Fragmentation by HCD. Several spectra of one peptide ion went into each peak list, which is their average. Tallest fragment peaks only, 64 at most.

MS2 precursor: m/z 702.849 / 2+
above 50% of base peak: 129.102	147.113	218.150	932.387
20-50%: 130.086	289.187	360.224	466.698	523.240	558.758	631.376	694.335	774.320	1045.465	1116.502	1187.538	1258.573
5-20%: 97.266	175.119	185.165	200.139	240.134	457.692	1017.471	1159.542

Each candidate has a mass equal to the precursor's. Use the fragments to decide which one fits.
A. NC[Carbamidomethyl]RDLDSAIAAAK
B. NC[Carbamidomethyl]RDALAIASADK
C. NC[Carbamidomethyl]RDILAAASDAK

Candidate A, NC[Carbamidomethyl]RDLDSAIAAAK.

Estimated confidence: 0.99
Peaks accounted for: y1-H2O = 129.102, y1-NH3 = 130.086, y1 = 147.113, y2-H2O = 200.139, y2 = 218.150, y3 = 289.187, y4 = 360.224, b8-H2O^2 = 457.692, b8^2 = 466.698, b9^2 = 523.240, b10^2 = 558.758, y7 = 631.376, precursor-NH3^2 = 694.335, b6 = 774.320, b8 = 932.387, a9 = 1017.471, b9 = 1045.465, b10 = 1116.502, a11 = 1159.542, b11 = 1187.538, b12 = 1258.573